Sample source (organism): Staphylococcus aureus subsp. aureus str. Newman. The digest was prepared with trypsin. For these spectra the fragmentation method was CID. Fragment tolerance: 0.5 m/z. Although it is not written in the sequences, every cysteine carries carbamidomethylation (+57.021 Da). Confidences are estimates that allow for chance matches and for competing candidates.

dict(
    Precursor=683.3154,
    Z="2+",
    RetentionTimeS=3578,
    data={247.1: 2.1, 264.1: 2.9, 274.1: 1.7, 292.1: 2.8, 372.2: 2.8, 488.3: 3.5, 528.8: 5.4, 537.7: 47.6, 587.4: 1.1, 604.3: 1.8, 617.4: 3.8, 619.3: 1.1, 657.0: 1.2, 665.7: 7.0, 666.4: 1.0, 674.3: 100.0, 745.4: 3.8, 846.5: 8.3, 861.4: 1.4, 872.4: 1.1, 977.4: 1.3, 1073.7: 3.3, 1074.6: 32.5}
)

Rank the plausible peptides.
QYPMTQEGFEK[Label:13C(6)15N(2)]
Estimated probability: 0.99

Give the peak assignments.
264.1	a2
274.1	b2-H2O
292.1	b2
372.2	b3-NH3
488.3	y4
528.8	y9-H2O++
537.7	y9++
604.3	b5-NH3
617.4	y5
674.3	precursor-H2O++
745.4	y6
846.5	y7
861.4	b7-NH3
1074.6	y9

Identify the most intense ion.
Peak at m/z 674.3, assigned precursor-H2O++: the whole peptide after loss of water.

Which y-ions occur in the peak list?
y4, y5, y6, y7 and y9.

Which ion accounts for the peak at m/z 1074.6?
The signal at m/z 1074.6 corresponds to y9, namely the last 9 residues (PMTQEGFEK), charge 1+.

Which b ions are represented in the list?
b2.